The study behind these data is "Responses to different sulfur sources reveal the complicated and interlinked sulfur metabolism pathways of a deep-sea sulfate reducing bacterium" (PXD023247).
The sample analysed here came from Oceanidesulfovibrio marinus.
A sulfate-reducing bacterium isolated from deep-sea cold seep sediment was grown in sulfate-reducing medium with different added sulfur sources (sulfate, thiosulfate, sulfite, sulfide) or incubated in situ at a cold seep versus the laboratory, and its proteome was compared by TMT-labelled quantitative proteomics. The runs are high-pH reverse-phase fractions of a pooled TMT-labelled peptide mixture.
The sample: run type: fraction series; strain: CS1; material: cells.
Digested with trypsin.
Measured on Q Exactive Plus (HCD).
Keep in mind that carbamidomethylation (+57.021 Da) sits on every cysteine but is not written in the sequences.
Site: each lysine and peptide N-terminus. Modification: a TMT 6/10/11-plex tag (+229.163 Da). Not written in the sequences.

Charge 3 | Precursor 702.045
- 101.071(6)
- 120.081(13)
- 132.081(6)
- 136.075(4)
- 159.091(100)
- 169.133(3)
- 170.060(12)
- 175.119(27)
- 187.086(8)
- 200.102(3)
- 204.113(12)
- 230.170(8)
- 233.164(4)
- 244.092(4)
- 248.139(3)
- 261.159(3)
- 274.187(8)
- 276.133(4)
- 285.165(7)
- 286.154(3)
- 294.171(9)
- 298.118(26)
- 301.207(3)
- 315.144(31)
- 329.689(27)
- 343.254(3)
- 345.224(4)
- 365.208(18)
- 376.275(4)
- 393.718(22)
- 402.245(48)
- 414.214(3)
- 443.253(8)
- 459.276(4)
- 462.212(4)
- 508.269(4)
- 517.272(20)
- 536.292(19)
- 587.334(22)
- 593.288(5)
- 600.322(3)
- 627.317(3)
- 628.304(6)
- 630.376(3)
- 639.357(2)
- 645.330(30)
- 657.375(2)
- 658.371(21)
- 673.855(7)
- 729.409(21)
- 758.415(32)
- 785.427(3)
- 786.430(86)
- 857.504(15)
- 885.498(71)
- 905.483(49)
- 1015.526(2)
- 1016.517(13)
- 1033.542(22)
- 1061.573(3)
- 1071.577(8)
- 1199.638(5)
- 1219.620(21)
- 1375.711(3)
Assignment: AGTQAAGVWQFLQDGAVR (99%)
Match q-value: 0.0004 | Protein: MmgE/PrpD family protein (DQK91_02570, A0A6P1ZNL8) | Protein's organism: Oceanidesulfovibrio marinus | Neutral mass: 2103.113 Da | Termini: one end was not made by the enzyme | Residues whose order the peaks leave open: G2-T3
Assignments:
mz,ion
175.119,y1
274.187,y2
345.224,y3
402.245,y4
517.272,y5
645.330,y6
758.415,y7
905.483,y8
1033.542,y9
1219.620,y10
1375.711,y12
301.207,b1
459.276,b3
587.334,b4
658.371,b5
729.409,b6
786.430,b7
885.498,b8
1071.577,b9
1199.638,b10
627.317,y6-H2O
628.304,y6-NH3
1015.526,y9-H2O
1016.517,y9-NH3
508.269,y9-H2O 2+
630.376,a5
857.504,a8
200.102,internal QA
233.164,internal FL-CO
244.092,internal QD
248.139,internal QF-CO
261.159,internal FL
276.133,internal QF
286.154,internal VW
315.144,internal WQ
414.214,internal VWQ
462.212,internal WQF
101.071,Imm-Q
120.081,Imm-F
159.091,Imm-W
230.170,cleaved tag